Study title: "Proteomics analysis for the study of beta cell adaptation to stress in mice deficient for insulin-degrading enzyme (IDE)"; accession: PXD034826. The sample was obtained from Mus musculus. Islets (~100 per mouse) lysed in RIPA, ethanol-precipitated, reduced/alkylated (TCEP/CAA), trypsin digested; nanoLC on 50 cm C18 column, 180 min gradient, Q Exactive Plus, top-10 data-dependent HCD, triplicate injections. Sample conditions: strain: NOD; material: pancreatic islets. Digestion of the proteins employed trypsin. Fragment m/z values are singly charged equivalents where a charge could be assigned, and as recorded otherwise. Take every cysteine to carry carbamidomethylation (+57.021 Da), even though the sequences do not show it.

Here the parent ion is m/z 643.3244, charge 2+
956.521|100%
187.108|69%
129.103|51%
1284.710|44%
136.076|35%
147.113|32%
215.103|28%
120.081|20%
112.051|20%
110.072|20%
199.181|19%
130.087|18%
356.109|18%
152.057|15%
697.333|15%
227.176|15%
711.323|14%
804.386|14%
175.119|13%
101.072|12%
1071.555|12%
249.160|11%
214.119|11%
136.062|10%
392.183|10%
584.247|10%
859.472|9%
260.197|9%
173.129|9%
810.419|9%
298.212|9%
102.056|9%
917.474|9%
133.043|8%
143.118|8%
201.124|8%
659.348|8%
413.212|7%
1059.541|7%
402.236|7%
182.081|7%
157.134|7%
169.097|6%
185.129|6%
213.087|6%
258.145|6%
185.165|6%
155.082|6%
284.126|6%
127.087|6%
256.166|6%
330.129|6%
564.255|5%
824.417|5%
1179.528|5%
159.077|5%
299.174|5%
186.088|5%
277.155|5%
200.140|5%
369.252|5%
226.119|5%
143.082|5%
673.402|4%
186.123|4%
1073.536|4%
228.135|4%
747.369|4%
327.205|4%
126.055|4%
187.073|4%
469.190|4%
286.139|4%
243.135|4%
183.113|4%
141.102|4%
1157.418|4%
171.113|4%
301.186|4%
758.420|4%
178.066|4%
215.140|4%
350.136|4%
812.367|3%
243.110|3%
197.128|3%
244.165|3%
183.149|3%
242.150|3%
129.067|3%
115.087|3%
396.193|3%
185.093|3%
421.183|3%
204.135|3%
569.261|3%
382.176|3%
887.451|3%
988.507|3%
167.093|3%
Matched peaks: y1 +K 147.113, y2 +I 260.197, y5 +HYI 673.402, y7 +GE 859.472, y8 +P 956.521, y9 +D 1071.555, b2 +DV 215.103, b3 +D 330.129, y1-H2O 129.103, y1-NH3 130.087, a2 187.108, PGE internal 284.126, PGEH internal 421.183, PGEHY internal 584.247, PGEHYI internal 697.333, Imm-E 102.056, Imm-H 110.072, Imm-Y 136.076
Potential peptides:
#1 DVDPGEHYIIK - 99%
PTMs: none
From protein: Arginase-1 (Arg1, Q61176)
Protein positions: 181-191
Precursor neutral mass: 1284.634 Da
Order not fixed by the main ion series: D1-V2, G5-E6, H7-I9